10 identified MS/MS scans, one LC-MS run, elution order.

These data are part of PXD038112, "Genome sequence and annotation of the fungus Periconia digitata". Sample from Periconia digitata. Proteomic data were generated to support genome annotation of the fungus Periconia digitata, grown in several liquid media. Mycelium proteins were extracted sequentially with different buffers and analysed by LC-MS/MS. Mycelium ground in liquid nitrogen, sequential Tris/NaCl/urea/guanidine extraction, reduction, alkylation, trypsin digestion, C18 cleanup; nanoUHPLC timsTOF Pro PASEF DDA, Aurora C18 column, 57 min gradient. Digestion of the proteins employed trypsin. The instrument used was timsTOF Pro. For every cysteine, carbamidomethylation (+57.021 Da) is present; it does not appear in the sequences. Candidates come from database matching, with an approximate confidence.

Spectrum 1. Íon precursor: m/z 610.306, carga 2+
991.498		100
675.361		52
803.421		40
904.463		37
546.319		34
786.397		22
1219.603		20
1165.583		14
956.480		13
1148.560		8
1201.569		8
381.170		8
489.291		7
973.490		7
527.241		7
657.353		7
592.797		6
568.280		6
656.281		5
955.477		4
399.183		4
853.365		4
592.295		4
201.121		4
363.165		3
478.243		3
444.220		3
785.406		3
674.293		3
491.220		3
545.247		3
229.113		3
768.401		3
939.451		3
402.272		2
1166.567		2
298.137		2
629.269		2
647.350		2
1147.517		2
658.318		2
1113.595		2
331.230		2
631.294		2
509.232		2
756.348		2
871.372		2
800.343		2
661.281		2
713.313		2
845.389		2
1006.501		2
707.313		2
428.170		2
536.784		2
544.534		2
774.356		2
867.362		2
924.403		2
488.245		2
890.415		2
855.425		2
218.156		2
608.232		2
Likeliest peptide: EVSTQEGSALAK [0.99]
Mods: none; Monoisotopic mass: 1218.6092 Da; Bond coverage: 8 of 11
Ions assigned:
991.498		100 [y10]
675.361		52 [y7]
803.421		40 [y8]
904.463		37 [y9]
546.319		34 [y6]
786.397		22 [y8-NH3]
1219.603		20 [parent]
1165.583		14 [none]
956.480		13 [none]
1148.560		8 [none]
1201.569		8 [none]
381.170		8 [none]
489.291		7 [y5]
973.490		7 [y10-H2O]
527.241		7 [b5-H2O]
657.353		7 [y7-H2O]
592.797		6 [none]
568.280		6 [none]
656.281		5 [b6-H2O]
955.477		4 [none]
399.183		4 [b4-H2O]
853.365		4 [none]
592.295		4 [none]
201.121		4 [a2]
363.165		3 [none]
478.243		3 [none]
444.220		3 [y9-NH3²⁺]
785.406		3 [y8-H2O]
674.293		3 [b6]
491.220		3 [none]
545.247		3 [b5]
229.113		3 [b2]
768.401		3 [none]
939.451		3 [none]
402.272		2 [y4]
1166.567		2 [none]
298.137		2 [b3-H2O]
629.269		2 [none]
647.350		2 [none]
1147.517		2 [none]
658.318		2 [none]
1113.595		2 [none]
331.230		2 [y3]
631.294		2 [none]
509.232		2 [none]
756.348		2 [none]
871.372		2 [b9-H2O]
800.343		2 [b8-H2O]
661.281		2 [none]
713.313		2 [b7-H2O]
845.389		2 [none]
1006.501		2 [none]
707.313		2 [none]
428.170		2 [none]
536.784		2 [y11-H2O²⁺]
544.534		2 [none]
774.356		2 [none]
867.362		2 [none]
924.403		2 [none]
488.245		2 [none]
890.415		2 [none]
855.425		2 [none]
218.156		2 [none]
608.232		2 [none]

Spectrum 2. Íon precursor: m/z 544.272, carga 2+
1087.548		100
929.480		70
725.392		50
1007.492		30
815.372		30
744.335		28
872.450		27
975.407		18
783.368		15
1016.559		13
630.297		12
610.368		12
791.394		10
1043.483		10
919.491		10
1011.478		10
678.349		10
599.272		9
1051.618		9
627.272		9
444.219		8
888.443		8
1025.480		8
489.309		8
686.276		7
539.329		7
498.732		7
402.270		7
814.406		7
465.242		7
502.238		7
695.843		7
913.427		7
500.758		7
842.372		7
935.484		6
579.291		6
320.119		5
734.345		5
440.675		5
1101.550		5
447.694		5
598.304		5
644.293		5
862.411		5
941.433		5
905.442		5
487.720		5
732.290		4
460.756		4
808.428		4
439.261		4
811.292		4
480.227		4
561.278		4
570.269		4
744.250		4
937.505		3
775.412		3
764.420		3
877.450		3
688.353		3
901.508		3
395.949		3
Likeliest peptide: SAGFDAHVGVK [0.99]
Mods: none; Monoisotopic mass: 1086.5458 Da; Bond coverage: 9 of 10
Ions assigned:
1087.548		100 [parent]
929.480		70 [y9]
725.392		50 [y7]
1007.492		30 [none]
815.372		30 [none]
744.335		28 [none]
872.450		27 [y8]
975.407		18 [none]
783.368		15 [none]
1016.559		13 [none]
630.297		12 [none]
610.368		12 [y6]
791.394		10 [none]
1043.483		10 [none]
919.491		10 [none]
1011.478		10 [none]
678.349		10 [none]
599.272		9 [none]
1051.618		9 [none]
627.272		9 [none]
444.219		8 [none]
888.443		8 [none]
1025.480		8 [none]
489.309		8 [none]
686.276		7 [b7]
539.329		7 [y5]
498.732		7 [none]
402.270		7 [y4]
814.406		7 [none]
465.242		7 [y9²⁺]
502.238		7 [none]
695.843		7 [none]
913.427		7 [none]
500.758		7 [y10²⁺]
842.372		7 [b9]
935.484		6 [none]
579.291		6 [none]
320.119		5 [internal GFD]
734.345		5 [none]
440.675		5 [none]
1101.550		5 [none]
447.694		5 [none]
598.304		5 [none]
644.293		5 [none]
862.411		5 [none]
941.433		5 [b10]
905.442		5 [none]
487.720		5 [none]
732.290		4 [none]
460.756		4 [none]
808.428		4 [none]
439.261		4 [none]
811.292		4 [none]
480.227		4 [none]
561.278		4 [none]
570.269		4 [none]
744.250		4 [none]
937.505		3 [none]
775.412		3 [none]
764.420		3 [none]
877.450		3 [none]
688.353		3 [none]
901.508		3 [none]
395.949		3 [none]

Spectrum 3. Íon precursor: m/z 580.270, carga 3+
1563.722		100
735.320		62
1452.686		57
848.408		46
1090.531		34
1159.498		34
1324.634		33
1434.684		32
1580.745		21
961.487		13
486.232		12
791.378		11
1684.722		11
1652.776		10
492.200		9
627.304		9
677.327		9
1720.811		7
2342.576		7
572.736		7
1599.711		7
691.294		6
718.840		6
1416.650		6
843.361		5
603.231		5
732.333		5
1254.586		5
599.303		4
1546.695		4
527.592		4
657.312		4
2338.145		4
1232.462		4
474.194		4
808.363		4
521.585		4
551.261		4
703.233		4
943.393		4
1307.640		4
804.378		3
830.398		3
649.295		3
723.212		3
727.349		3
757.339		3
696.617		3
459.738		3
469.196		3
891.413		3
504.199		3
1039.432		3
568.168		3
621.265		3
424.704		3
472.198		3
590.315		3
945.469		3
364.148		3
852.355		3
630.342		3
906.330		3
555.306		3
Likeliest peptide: SAQQAYEILSDDDKR [0.99]
Mods: none; Monoisotopic mass: 1737.8170 Da; Bond coverage: 8 of 14
Ions assigned:
1563.722		100 [y13-NH3]
735.320		62 [y6]
1452.686		57 [y12]
848.408		46 [y7]
1090.531		34 [y9]
1159.498		34 [none]
1324.634		33 [y11]
1434.684		32 [y12-H2O]
1580.745		21 [y13]
961.487		13 [y8]
486.232		12 [b5]
791.378		11 [none]
1684.722		11 [none]
1652.776		10 [none]
492.200		9 [none]
627.304		9 [y10²⁺]
677.327		9 [none]
1720.811		7 [none]
2342.576		7 [none]
572.736		7 [none]
1599.711		7 [none]
691.294		6 [none]
718.840		6 [none]
1416.650		6 [none]
843.361		5 [none]
603.231		5 [none]
732.333		5 [none]
1254.586		5 [none]
599.303		4 [none]
1546.695		4 [b14-H2O]
527.592		4 [none]
657.312		4 [none]
2338.145		4 [none]
1232.462		4 [none]
474.194		4 [none]
808.363		4 [none]
521.585		4 [none]
551.261		4 [none]
703.233		4 [none]
943.393		4 [none]
1307.640		4 [none]
804.378		3 [none]
830.398		3 [y7-H2O]
649.295		3 [b6]
723.212		3 [none]
727.349		3 [none]
757.339		3 [none]
696.617		3 [none]
459.738		3 [none]
469.196		3 [b5-NH3]
891.413		3 [b8]
504.199		3 [none]
1039.432		3 [none]
568.168		3 [none]
621.265		3 [none]
424.704		3 [y7²⁺]
472.198		3 [none]
590.315		3 [none]
945.469		3 [none]
364.148		3 [internal AYE]
852.355		3 [none]
630.342		3 [none]
906.330		3 [none]
555.306		3 [none]

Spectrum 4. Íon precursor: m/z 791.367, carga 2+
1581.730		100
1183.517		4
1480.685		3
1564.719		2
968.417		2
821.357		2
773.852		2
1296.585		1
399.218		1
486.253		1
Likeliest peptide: TPSLSQFSNETDQK [0.90]
Mods: none; Monoisotopic mass: 1580.7318 Da; Bond coverage: 6 of 13
Ions assigned:
1581.730		100 [parent]
1183.517		4 [y10]
1480.685		3 [y13]
1564.719		2 [none]
968.417		2 [y8]
821.357		2 [y7]
773.852		2 [none]
1296.585		1 [y11]
399.218		1 [b4]
486.253		1 [b5]

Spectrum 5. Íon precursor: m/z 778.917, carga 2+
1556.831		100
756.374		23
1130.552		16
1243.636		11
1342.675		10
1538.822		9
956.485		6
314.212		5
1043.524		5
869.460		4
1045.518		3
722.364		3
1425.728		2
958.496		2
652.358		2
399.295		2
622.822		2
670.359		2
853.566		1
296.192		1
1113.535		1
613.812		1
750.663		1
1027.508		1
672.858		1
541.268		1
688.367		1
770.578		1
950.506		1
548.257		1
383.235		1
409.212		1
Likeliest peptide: ITVISSSLPNHGFGK [0.90]
Mods: none; Monoisotopic mass: 1555.8358 Da; Bond coverage: 6 of 14
Ions assigned:
1556.831		100 [parent]
756.374		23 [y7]
1130.552		16 [y11]
1243.636		11 [y12]
1342.675		10 [none]
1538.822		9 [none]
956.485		6 [y9]
314.212		5 [none]
1043.524		5 [y10]
869.460		4 [y8]
1045.518		3 [none]
722.364		3 [none]
1425.728		2 [y14-H2O]
958.496		2 [none]
652.358		2 [none]
399.295		2 [none]
622.822		2 [none]
670.359		2 [none]
853.566		1 [none]
296.192		1 [b3-H2O]
1113.535		1 [y11-NH3]
613.812		1 [y12-NH3²⁺]
750.663		1 [none]
1027.508		1 [none]
672.858		1 [none]
541.268		1 [none]
688.367		1 [none]
770.578		1 [none]
950.506		1 [none]
548.257		1 [none]
383.235		1 [none]
409.212		1 [none]

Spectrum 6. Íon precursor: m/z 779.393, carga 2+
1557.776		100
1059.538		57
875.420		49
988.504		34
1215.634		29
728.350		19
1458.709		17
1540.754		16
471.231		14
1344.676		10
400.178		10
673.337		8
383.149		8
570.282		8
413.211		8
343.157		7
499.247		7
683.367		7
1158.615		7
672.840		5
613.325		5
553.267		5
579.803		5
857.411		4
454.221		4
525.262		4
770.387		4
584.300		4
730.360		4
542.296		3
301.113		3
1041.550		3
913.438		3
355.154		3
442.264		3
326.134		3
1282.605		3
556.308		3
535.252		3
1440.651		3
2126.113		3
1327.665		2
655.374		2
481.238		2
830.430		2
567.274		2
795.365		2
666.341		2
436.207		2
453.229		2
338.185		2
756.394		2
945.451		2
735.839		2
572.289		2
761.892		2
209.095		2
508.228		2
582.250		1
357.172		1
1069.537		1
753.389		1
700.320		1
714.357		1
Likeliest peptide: VNEGVAIFDSIHEK [0.99]
Mods: none; Monoisotopic mass: 1556.7835 Da; Bond coverage: 10 of 13
Ions assigned:
1557.776		100 [parent]
1059.538		57 [y9]
875.420		49 [y7]
988.504		34 [y8]
1215.634		29 [y11]
728.350		19 [y6]
1458.709		17 [y13]
1540.754		16 [none]
471.231		14 [none]
1344.676		10 [y12]
400.178		10 [b4]
673.337		8 [y12²⁺ 13C]
383.149		8 [b4-NH3]
570.282		8 [b6]
413.211		8 [y3]
343.157		7 [b3]
499.247		7 [b5]
683.367		7 [b7]
1158.615		7 [y10]
672.840		5 [y12²⁺]
613.325		5 [y5]
553.267		5 [b6-NH3]
579.803		5 [y10²⁺]
857.411		4 [y7-H2O]
454.221		4 [none]
525.262		4 [none]
770.387		4 [parent-H2O²⁺]
584.300		4 [none]
730.360		4 [none]
542.296		3 [none]
301.113		3 [internal NEG]
1041.550		3 [none]
913.438		3 [none]
355.154		3 [none]
442.264		3 [none]
326.134		3 [b3-NH3]
1282.605		3 [none]
556.308		3 [none]
535.252		3 [none]
1440.651		3 [none]
2126.113		3 [none]
1327.665		2 [none]
655.374		2 [a7]
481.238		2 [b5-H2O]
830.430		2 [b8]
567.274		2 [none]
795.365		2 [none]
666.341		2 [b7-NH3]
436.207		2 [none]
453.229		2 [none]
338.185		2 [none]
756.394		2 [none]
945.451		2 [b9]
735.839		2 [none]
572.289		2 [none]
761.892		2 [none]
209.095		2 [none]
508.228		2 [none]
582.250		1 [none]
357.172		1 [internal EGVA]
1069.537		1 [none]
753.389		1 [none]
700.320		1 [none]
714.357		1 [none]

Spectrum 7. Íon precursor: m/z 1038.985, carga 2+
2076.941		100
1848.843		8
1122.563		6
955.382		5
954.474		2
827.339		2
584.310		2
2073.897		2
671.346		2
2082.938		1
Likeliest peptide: NNPGEEWQPAPWSPSGPAR [0.90]
Mods: none; Monoisotopic mass: 2075.9450 Da; Bond coverage: 6 of 18
Ions assigned:
2076.941		100 [parent]
1848.843		8 [y17]
1122.563		6 [y11]
955.382		5 [b8]
954.474		2 [y9]
827.339		2 [b7]
584.310		2 [y6]
2073.897		2 [none]
671.346		2 [y7]
2082.938		1 [none]

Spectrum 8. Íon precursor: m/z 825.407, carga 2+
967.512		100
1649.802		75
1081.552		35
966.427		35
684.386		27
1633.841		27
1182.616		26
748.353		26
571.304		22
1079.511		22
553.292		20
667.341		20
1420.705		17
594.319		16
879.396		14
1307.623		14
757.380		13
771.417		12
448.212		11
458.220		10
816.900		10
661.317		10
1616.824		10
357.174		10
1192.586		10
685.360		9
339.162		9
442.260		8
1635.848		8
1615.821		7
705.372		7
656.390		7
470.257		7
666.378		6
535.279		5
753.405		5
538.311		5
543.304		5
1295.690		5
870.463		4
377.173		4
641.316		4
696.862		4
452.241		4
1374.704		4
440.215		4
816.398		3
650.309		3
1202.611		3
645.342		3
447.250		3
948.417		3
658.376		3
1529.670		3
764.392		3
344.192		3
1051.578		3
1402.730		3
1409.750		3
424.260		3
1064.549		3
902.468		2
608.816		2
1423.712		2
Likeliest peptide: TQLDLLSMSNVASDR [0.99]
Mods: none; Monoisotopic mass: 1648.8090 Da; Bond coverage: 10 of 14
Ions assigned:
967.512		100 [none]
1649.802		75 [parent]
1081.552		35 [none]
966.427		35 [y9]
684.386		27 [b6]
1633.841		27 [none]
1182.616		26 [none]
748.353		26 [y7]
571.304		22 [b5]
1079.511		22 [y10]
553.292		20 [b5-H2O]
667.341		20 [none]
1420.705		17 [y13]
594.319		16 [none]
879.396		14 [y8]
1307.623		14 [y12]
757.380		13 [none]
771.417		12 [b7]
448.212		11 [y4]
458.220		10 [b4]
816.900		10 [parent-NH3²⁺]
661.317		10 [y6]
1616.824		10 [none]
357.174		10 [internal QLD]
1192.586		10 [y11]
685.360		9 [none]
339.162		9 [none]
442.260		8 [none]
1635.848		8 [none]
1615.821		7 [none]
705.372		7 [none]
656.390		7 [a6]
470.257		7 [internal QLDL]
666.378		6 [b6-H2O]
535.279		5 [none]
753.405		5 [b7-H2O]
538.311		5 [none]
543.304		5 [none]
1295.690		5 [none]
870.463		4 [none]
377.173		4 [y3]
641.316		4 [none]
696.862		4 [none]
452.241		4 [none]
1374.704		4 [none]
440.215		4 [b4-H2O]
816.398		3 [parent-H2O²⁺]
650.309		3 [none]
1202.611		3 [b11]
645.342		3 [none]
447.250		3 [none]
948.417		3 [y9-H2O]
658.376		3 [none]
1529.670		3 [none]
764.392		3 [none]
344.192		3 [none]
1051.578		3 [none]
1402.730		3 [none]
1409.750		3 [none]
424.260		3 [none]
1064.549		3 [none]
902.468		2 [b8]
608.816		2 [none]
1423.712		2 [none]

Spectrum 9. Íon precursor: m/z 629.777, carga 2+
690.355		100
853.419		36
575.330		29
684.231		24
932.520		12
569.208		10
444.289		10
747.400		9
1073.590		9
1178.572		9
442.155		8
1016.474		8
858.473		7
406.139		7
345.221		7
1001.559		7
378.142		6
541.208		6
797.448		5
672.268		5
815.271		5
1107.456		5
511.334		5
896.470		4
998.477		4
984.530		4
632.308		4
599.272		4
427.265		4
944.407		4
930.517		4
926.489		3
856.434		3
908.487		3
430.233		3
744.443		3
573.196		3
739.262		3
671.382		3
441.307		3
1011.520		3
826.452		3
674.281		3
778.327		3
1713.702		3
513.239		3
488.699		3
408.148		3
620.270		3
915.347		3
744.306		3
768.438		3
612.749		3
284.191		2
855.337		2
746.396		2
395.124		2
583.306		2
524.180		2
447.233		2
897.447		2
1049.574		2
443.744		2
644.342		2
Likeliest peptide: [Gln->pyro-Glu]-QMYYDMVAVR [0.99]
Mods: cyclisation to pyroglutamate on the N-terminus; Monoisotopic mass: 1257.5522 Da; Bond coverage: 6 of 9
Ions assigned:
690.355		100 [y6]
853.419		36 [y7]
575.330		29 [y5]
684.231		24 [b5]
932.520		12 [none]
569.208		10 [b4]
444.289		10 [y4]
747.400		9 [none]
1073.590		9 [none]
1178.572		9 [none]
442.155		8 [internal YYD]
1016.474		8 [y8]
858.473		7 [none]
406.139		7 [b3]
345.221		7 [y3]
1001.559		7 [none]
378.142		6 [a3]
541.208		6 [a4]
797.448		5 [none]
672.268		5 [none]
815.271		5 [b6]
1107.456		5 [none]
511.334		5 [none]
896.470		4 [none]
998.477		4 [y8-H2O]
984.530		4 [none]
632.308		4 [none]
599.272		4 [none]
427.265		4 [y4-NH3]
944.407		4 [none]
930.517		4 [none]
926.489		3 [none]
856.434		3 [none]
908.487		3 [none]
430.233		3 [none]
744.443		3 [none]
573.196		3 [internal MYYD]
739.262		3 [none]
671.382		3 [none]
441.307		3 [none]
1011.520		3 [none]
826.452		3 [none]
674.281		3 [none]
778.327		3 [none]
1713.702		3 [none]
513.239		3 [none]
488.699		3 [none]
408.148		3 [none]
620.270		3 [none]
915.347		3 [none]
744.306		3 [none]
768.438		3 [none]
612.749		3 [none]
284.191		2 [none]
855.337		2 [none]
746.396		2 [none]
395.124		2 [none]
583.306		2 [none]
524.180		2 [none]
447.233		2 [none]
897.447		2 [none]
1049.574		2 [none]
443.744		2 [none]
644.342		2 [none]

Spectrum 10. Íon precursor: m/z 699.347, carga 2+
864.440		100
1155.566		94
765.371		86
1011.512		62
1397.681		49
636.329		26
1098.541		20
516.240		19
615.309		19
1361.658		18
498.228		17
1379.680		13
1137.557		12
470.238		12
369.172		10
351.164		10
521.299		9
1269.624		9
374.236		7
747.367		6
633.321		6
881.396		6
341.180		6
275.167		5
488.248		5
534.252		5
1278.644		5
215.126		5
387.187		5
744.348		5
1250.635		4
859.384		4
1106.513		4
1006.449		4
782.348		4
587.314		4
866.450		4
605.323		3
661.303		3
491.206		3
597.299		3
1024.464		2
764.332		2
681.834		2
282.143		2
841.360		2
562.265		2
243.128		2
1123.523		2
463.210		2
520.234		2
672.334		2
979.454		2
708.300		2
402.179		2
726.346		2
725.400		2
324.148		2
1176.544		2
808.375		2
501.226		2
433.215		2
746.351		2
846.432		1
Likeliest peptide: EIGSFVEDFVAGK [0.99]
Mods: none; Monoisotopic mass: 1396.6874 Da; Bond coverage: 9 of 12
Ions assigned:
864.440		100 [y8]
1155.566		94 [y11]
765.371		86 [y7]
1011.512		62 [y9]
1397.681		49 [parent]
636.329		26 [y6]
1098.541		20 [y10]
516.240		19 [b5-H2O]
615.309		19 [b6-H2O]
1361.658		18 [none]
498.228		17 [none]
1379.680		13 [none]
1137.557		12 [y11-H2O]
470.238		12 [none]
369.172		10 [b4-H2O]
351.164		10 [none]
521.299		9 [y5]
1269.624		9 [none]
374.236		7 [y4]
747.367		6 [y7-H2O]
633.321		6 [b6]
881.396		6 [none]
341.180		6 [none]
275.167		5 [y3]
488.248		5 [none]
534.252		5 [b5]
1278.644		5 [none]
215.126		5 [none]
387.187		5 [b4]
744.348		5 [b7-H2O]
1250.635		4 [y12-H2O]
859.384		4 [b8-H2O]
1106.513		4 [none]
1006.449		4 [b9-H2O]
782.348		4 [none]
587.314		4 [none]
866.450		4 [none]
605.323		3 [a6]
661.303		3 [none]
491.206		3 [none]
597.299		3 [none]
1024.464		2 [b9]
764.332		2 [none]
681.834		2 [none]
282.143		2 [b3-H2O]
841.360		2 [none]
562.265		2 [none]
243.128		2 [b2]
1123.523		2 [b10]
463.210		2 [none]
520.234		2 [none]
672.334		2 [none]
979.454		2 [none]
708.300		2 [none]
402.179		2 [none]
726.346		2 [none]
725.400		2 [none]
324.148		2 [none]
1176.544		2 [b11-H2O]
808.375		2 [none]
501.226		2 [none]
433.215		2 [none]
746.351		2 [none]
846.432		1 [y8-H2O]